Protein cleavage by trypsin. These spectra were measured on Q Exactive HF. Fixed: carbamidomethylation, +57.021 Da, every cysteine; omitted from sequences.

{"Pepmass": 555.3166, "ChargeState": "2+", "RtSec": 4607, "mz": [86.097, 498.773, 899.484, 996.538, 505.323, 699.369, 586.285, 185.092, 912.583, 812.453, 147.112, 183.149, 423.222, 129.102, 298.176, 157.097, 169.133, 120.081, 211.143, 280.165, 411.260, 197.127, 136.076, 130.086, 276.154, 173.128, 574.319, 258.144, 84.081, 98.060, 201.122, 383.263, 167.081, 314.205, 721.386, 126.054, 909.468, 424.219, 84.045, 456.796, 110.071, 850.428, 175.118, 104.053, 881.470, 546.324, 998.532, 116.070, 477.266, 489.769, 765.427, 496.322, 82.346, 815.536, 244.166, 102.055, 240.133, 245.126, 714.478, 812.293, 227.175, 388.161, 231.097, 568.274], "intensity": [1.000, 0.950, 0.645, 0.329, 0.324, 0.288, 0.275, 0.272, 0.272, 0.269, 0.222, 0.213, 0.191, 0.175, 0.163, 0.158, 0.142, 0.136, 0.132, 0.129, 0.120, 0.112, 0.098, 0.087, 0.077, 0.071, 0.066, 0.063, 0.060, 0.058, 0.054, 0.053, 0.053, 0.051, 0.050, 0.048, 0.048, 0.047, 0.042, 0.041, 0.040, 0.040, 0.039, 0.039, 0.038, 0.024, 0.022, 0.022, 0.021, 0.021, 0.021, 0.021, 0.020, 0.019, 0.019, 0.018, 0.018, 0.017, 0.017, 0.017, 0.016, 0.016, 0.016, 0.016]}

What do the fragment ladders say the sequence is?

The 2+ precursor ion, m/z 555.3166, has neutral mass 1108.619 Da.

y ladder, starting at 19.018 for water plus a proton, read from the C-terminus:
y1 147.112: +128.094 = K
y2 276.154: +129.042 = E
y3 423.222: +147.068 = F
y4 586.285: +163.063 = Y
y5 699.369: +113.084 = L/I
y6 812.453: +113.084 = L/I
y7 899.484: +87.031 = S
y8 996.538: +97.054 = P
From the final y ion to the full peptide (MH+): 113.09 = L/I

The b ions, taken from the N-terminus, build up from a proton (1.007):
b2 211.143: +210.136 = a mass that would fit L/I + P
b3 298.176: +87.033 = S
b4 411.260: +113.084 = L/I

It matches IPSLLYFEK, which is 1108.617 Da by calculation. The mass differences alone cannot distinguish L from I.

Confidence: high
Fragment ions:
84.045 → imm. E-H2O
84.081 → imm. K-NH3
86.097 → imm. L/I
102.055 → imm. E
120.081 → imm. F
129.102 → y1-H2O
130.086 → y1-NH3
136.076 → imm. Y
147.112 → y1
157.097 → internal PS-CO
167.081 → internal PS-H2O
173.128 → internal SL-CO
183.149 → a2
185.092 → internal PS
201.122 → internal SL
211.143 → b2
227.175 → internal LL
258.144 → y2-H2O
276.154 → y2
280.165 → b3-H2O
298.176 → b3
314.205 → internal SLL
383.263 → a4
411.260 → b4
423.222 → y3
424.219 → internal LYF
477.266 → internal SLLY
489.769 → y8-H2O++
498.773 → y8++
568.274 → y4-H2O
574.319 → internal PSLLY
586.285 → y4
699.369 → y5
721.386 → internal PSLLYF
812.453 → y6
881.470 → y7-H2O
899.484 → y7
996.538 → y8